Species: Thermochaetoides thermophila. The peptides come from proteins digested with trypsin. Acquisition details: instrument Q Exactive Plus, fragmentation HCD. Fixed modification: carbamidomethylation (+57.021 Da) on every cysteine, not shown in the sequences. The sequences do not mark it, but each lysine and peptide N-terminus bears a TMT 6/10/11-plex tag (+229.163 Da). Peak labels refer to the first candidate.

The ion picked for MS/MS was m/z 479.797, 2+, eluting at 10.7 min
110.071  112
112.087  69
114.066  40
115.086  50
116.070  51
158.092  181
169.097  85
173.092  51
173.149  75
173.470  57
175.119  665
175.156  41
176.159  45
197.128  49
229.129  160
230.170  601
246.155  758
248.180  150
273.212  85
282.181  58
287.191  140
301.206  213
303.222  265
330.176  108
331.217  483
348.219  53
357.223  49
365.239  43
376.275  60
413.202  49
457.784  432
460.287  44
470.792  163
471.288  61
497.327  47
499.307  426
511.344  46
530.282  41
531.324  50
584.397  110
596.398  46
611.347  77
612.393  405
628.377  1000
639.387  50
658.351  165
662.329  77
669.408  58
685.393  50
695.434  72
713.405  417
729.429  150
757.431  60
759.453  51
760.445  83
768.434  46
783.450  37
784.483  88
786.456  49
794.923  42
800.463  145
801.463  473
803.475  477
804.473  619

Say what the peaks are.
{"175.12": "y1 +R", "246.16": "y2 +A", "460.29": "y4 +IT", "531.32": "y5 +A", "628.38": "y6 +P", "331.22": "b1 +T", "499.31": "b3 +PA", "612.39": "b4 +I", "158.09": "y1-NH3", "229.13": "y2-NH3", "330.18": "y3-NH3", "611.35": "y6-NH3", "695.43": "b5-H2O", "303.22": "a1", "584.40": "a4", "470.79": "parent-H2O(2+)", "471.29": "parent-NH3(2+)", "169.10": "int(PA)", "173.09": "int(TA)", "282.18": "int(PAI)", "112.09": "Imm-R-NH3", "230.17": "intact tag"}

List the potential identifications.
1. TPAITAR [secure, 99%]

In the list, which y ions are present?
y1, y2, y4, y5 and y6.

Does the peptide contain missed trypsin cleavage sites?
Missed sites: 0.